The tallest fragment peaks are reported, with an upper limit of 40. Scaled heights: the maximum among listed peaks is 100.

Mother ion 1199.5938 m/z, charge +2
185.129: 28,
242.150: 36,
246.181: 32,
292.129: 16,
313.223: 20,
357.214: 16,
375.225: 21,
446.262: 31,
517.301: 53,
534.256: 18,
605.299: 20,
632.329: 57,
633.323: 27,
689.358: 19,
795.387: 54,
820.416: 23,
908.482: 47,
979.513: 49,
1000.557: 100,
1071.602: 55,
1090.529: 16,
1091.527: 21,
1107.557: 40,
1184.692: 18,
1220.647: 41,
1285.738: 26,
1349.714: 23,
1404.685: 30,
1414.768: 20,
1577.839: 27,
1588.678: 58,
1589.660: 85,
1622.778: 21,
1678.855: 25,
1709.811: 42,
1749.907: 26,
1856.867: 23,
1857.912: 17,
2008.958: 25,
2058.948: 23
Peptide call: ALGVSNFSC(+57.02)NQLQALYDAAEVK (confidence 0.99)
Mods: carbamidomethylation on C9; Elemental formula: C104H164N28O35S; Monoisotopic mass: 2397.1635 Da; Precursor error: +4.0 ppm; Share of listed intensity explained: 49%; Bond coverage: 15 of 21; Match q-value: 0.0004
Fragment matches: {"246.181": "y(2) +VK", "375.225": "y(3) +E", "446.262": "y(4) +A", "517.301": "y(5) +A", "632.329": "y(6) +D", "795.387": "y(7) +Y", "908.482": "y(8) +L", "979.513": "y(9) +A", "1107.557": "y(10) +Q", "1220.647": "y(11) +L", "1622.778": "y(14) +C(+57.02)NQ", "1709.811": "y(15) +S", "1856.867": "y(16) +F", "185.129": "b(2) +AL", "242.150": "b(3) +G", "689.358": "b(7)", "357.214": "y(3)-H2O", "1090.529": "y(10)-NH3", "1091.527": "y(10)-NH3 M+1"}

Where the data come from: Protease used: trypsin. The peptide ions were fragmented by HCD.